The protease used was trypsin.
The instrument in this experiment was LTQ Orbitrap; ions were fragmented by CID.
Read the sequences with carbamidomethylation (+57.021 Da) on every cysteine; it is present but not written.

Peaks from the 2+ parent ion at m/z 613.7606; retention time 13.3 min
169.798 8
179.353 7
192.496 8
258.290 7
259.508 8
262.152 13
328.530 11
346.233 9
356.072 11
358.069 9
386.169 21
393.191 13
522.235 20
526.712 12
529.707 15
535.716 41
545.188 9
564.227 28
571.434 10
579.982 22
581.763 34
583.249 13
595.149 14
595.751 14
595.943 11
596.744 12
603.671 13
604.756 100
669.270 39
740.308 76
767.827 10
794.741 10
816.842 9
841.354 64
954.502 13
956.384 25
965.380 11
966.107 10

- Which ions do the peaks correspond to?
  {"262.152": "y_2 +SR", "393.191": "y_3 +M", "522.235": "y_4 +E", "669.270": "y_5 +M(+15.99)", "740.308": "y_6 +A", "841.354": "y_7 +T", "956.384": "y_8 +D", "535.716": "y_9^2 +N", "564.227": "y_10^2 +G", "386.169": "b_4", "965.380": "b_9", "526.712": "y_9-18^2", "581.763": "prec-64^2", "604.756": "prec-18^2"}

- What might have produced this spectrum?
    VGNDTAM(+15.99)EMSR, probability 99%

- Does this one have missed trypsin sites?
  None were missed.

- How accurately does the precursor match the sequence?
  Computed m/z 613.7606, giving -0.1 ppm error.

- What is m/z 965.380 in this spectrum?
  The ion b_9 gives the peak at m/z 965.380; it corresponds to the first 9 residues (VGNDTAMEM), charge 1+.

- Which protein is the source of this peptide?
  Cysteine synthase (cysK, P63870), residues 245 to 255.